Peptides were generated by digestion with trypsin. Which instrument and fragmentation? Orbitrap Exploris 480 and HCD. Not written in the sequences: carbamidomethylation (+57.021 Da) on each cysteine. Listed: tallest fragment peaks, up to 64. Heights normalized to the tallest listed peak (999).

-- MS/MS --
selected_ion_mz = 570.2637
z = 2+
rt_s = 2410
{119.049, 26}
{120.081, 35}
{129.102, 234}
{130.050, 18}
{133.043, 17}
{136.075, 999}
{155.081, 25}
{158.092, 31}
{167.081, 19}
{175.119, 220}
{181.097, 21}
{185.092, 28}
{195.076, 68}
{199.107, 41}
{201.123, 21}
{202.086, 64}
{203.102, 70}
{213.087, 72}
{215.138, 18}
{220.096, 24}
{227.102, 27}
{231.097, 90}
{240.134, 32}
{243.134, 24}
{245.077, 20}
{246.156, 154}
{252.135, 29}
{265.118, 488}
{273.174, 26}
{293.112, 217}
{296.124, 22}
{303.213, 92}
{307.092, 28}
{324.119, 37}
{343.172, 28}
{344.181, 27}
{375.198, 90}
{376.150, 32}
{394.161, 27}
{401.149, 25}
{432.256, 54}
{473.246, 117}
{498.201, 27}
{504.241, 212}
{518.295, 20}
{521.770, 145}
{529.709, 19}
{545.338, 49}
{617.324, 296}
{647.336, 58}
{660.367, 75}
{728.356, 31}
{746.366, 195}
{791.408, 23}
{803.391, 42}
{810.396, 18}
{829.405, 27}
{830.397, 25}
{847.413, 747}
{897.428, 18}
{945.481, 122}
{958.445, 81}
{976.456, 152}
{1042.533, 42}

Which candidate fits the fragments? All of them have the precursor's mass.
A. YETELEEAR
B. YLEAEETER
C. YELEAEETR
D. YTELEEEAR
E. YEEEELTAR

A. Matching b and y ions: 10 for A, 2 for B, 4 for C, 8 for D and 5 for E.

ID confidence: 0.99
Annotation: 136.075 -> immonium Y, 158.092 -> y1-NH3, 175.119 -> y1, 203.102 -> int. ET-CO, 213.087 -> int. ET-H2O, 215.138 -> int. EL-CO, 231.097 -> int. ET, 243.134 -> int. EL, 246.156 -> y2, 265.118 -> a2, 293.112 -> b2, 344.181 -> int. TEL, 375.198 -> y3, 376.150 -> b3-H2O, 394.161 -> b3, 504.241 -> y4, 617.324 -> y5, 728.356 -> y6-H2O, 746.366 -> y6, 829.405 -> y7-H2O, 847.413 -> y7, 958.445 -> y8-H2O, 976.456 -> y8